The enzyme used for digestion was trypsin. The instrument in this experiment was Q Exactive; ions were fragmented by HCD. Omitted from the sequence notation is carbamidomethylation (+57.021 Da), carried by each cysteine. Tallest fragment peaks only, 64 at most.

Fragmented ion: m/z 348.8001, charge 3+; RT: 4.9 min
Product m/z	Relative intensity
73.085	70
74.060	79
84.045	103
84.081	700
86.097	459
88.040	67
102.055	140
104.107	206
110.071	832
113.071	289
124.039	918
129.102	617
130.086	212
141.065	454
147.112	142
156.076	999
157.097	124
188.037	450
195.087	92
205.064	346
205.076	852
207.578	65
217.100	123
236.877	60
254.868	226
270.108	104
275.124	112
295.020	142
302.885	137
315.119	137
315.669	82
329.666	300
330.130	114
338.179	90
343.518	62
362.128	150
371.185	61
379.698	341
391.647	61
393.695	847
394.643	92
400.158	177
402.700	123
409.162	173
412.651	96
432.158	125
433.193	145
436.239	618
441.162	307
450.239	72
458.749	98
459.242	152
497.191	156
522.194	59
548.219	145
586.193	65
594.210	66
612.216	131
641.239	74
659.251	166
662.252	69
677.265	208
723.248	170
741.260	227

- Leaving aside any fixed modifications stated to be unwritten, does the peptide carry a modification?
  Yes, the following: oxidation on M3 and oxidation on M6.

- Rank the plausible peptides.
  VGM[Oxidation]EDM[Oxidation]GHH
Confidence in the match: 99%

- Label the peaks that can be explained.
    84.045 imm E-H2O
  88.040 imm D
  102.055 imm E
  110.071 imm H
  129.102 a2
  156.076 y1
  157.097 b2
  275.124 y2-H2O
  362.128 y6-H2O++
  433.193 y4-CH4SO
  497.191 y4
  548.219 y5-CH4SO
  594.210 y5-H2O
  612.216 y5
  677.265 y6-CH4SO
  723.248 y6-H2O
  741.260 y6